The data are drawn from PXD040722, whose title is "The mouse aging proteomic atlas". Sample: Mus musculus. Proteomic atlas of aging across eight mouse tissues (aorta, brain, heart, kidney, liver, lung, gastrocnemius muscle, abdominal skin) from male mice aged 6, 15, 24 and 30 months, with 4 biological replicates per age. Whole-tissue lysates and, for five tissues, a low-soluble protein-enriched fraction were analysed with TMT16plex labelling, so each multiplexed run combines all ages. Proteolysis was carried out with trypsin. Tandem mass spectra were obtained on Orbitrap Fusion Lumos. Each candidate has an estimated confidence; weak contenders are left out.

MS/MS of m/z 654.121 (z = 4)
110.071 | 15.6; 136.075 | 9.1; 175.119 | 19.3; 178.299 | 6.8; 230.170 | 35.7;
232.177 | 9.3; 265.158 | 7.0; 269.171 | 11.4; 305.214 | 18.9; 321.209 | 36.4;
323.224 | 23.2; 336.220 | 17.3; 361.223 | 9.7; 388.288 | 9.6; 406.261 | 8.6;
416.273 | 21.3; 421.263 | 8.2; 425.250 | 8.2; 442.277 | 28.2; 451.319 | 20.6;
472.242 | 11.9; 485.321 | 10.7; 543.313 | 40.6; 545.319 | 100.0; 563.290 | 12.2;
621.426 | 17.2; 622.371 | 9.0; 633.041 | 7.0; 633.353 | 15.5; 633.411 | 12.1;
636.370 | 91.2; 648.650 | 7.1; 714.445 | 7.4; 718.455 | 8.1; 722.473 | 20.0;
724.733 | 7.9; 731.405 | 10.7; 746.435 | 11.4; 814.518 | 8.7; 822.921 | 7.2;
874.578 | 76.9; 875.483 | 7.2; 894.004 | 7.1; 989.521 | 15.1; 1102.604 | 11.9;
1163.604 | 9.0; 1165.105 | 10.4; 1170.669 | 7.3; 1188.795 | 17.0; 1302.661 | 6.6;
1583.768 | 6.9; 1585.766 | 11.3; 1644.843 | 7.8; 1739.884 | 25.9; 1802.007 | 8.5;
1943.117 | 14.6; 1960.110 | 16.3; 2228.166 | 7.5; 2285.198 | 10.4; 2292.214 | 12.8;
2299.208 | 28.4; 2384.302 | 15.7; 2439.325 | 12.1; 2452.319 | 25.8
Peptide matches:
1. [+304.2071]-TGK[+304.2071]GW[+31.9898]YQYDK[+304.2071]PLGR (toss-up)
Assigned peaks:
m/z 136.08: immonium Y
m/z 175.12: y(1)
m/z 305.21: tag ion
m/z 406.26: b(1)
m/z 425.25: y(4)-NH3
m/z 442.28: y(4)
m/z 724.73: b(10) 3+
m/z 731.41: b(7) 2+
m/z 822.92: y(10)-NH3 2+
m/z 874.58: y(5)
m/z 1170.67: b(5)
m/z 1644.84: y(10)-NH3
m/z 1739.88: b(9)
m/z 2439.33: b(13)